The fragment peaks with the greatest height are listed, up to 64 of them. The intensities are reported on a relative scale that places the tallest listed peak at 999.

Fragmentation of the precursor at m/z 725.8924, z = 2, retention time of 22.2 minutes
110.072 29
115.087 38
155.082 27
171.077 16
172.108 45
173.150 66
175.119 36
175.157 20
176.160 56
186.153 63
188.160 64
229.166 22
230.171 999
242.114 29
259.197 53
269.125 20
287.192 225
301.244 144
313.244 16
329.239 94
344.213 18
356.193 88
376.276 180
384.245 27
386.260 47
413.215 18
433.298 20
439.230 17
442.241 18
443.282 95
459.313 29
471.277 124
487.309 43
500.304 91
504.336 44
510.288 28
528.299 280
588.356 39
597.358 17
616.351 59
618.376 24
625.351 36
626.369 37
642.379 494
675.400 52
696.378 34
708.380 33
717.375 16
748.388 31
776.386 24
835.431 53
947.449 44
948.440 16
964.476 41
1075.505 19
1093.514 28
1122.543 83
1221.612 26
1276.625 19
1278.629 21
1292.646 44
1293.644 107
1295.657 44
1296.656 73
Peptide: (+229.16)-VGTEC(+57.02)GNQK(+229.16), 99%
Modifications: a TMT 6/10/11-plex tag on the N-terminus, carbamidomethylation on C5 and a TMT 6/10/11-plex tag on K9
Formula: C54[13C]8H105N15[15N]2O20S
Precursor error: +3.5 ppm
Backbone bonds with an ion: 8 of 8
From protein: Filamin-A (Flna, Q8BTM8)
Protein positions: 570-578
Protein's organism: Mus musculus
Measured neutral mass: 1449.770 Da
Order not fixed by the main ion series: none
Fragment annotation:
cleaved tag 230.171
a1 301.244
b1 329.239
y1 376.276
b2 386.260
a3 459.313
b3 487.309
y2 504.336
a4 588.356
b4 616.351
y3 618.376
y4 675.400
precursor-NH3 2+ 717.375
a5 748.388
b5 776.386
y5 835.431
b7 947.449
y6 964.476
b8 1075.505
y8 1122.543

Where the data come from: Source species: Mus musculus. Experimental condition: material: skeletal muscle. Digestion was done with trypsin. The peptides were measured on Q Exactive HF.